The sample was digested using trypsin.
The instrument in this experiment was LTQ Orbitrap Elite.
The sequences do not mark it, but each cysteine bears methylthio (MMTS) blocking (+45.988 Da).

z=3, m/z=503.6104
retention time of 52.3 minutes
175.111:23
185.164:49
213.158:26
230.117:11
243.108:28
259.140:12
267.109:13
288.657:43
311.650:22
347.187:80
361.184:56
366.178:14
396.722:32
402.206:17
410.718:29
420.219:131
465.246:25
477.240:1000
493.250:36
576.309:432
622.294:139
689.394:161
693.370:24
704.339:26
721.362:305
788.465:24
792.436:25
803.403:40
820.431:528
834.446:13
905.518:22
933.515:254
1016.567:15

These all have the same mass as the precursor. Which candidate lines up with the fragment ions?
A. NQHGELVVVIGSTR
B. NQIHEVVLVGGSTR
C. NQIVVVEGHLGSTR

NQIHEVVLVGGSTR (B). Matching b and y ions: 2 for A, 16 for B and 2 for C.

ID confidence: high
Peak annotations:
185.164,int. VL-CO
213.158,int. VL
230.117,y5-H2O^2
243.108,b2
259.140,y2-NH3
267.109,int. HE
288.657,y6^2
311.650,b5^2
361.184,b6^2
366.178,int. HEV
402.206,y4-H2O
410.718,b7^2
420.219,y4
465.246,int. HEVV
477.240,y5
493.250,b4
576.309,y6
622.294,b5
689.394,y7
693.370,a6
704.339,b6-NH3
721.362,b6
788.465,y8
792.436,a7
803.403,b7-NH3
820.431,b7
905.518,a8
933.515,b8
1016.567,y10